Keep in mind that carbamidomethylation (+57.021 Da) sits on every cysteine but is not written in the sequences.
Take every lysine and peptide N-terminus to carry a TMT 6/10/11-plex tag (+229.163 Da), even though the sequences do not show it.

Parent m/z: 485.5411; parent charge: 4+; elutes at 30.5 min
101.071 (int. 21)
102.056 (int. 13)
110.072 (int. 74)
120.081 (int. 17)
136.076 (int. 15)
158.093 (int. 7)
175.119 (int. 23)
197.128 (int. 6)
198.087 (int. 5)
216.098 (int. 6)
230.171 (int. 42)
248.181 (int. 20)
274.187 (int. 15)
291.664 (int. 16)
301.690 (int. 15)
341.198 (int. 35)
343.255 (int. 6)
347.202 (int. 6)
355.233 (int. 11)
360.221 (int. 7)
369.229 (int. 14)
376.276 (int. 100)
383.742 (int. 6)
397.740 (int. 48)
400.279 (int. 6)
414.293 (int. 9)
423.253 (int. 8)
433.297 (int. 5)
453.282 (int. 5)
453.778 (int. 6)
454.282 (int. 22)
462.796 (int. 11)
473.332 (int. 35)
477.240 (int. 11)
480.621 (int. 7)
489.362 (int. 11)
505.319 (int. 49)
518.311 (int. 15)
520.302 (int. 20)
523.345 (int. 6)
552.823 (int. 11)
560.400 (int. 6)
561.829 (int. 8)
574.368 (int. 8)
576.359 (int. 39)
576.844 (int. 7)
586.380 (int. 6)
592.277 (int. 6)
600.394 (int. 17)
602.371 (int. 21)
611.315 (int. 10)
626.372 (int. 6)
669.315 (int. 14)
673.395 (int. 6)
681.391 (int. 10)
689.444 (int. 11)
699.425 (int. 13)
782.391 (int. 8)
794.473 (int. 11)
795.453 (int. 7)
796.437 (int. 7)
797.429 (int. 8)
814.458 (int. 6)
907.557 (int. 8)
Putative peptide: SHQVLLQSQLAEK (99%)
Modified residues: only the fixed ones; Precursor mass error: +2.5 ppm; Share of listed intensity explained: 56%; Bond coverage: 10 of 12; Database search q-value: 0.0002; Neutral mass: 1938.135 Da
Identified fragments: imm. Q (101.071), imm. E (102.056), imm. H (110.072), int. QS-H2O (198.087), int. QS (216.098), tag ion (230.171), b3++ (291.664), b4++ (341.198), int. LLQ (355.233), y1 (376.276), b5++ (397.740), b6++ (454.282), y2 (505.319), b7++ (518.311), b8-H2O++ (552.823), b8++ (561.829), y3 (576.359), b10-H2O++ (673.395), b4 (681.391), y4 (689.444), b5 (794.473), b6 (907.557)

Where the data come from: The sample analysed here came from Rattus norvegicus. Cleaved with trypsin. Fragmentation by HCD; spectra measured on Q Exactive HF.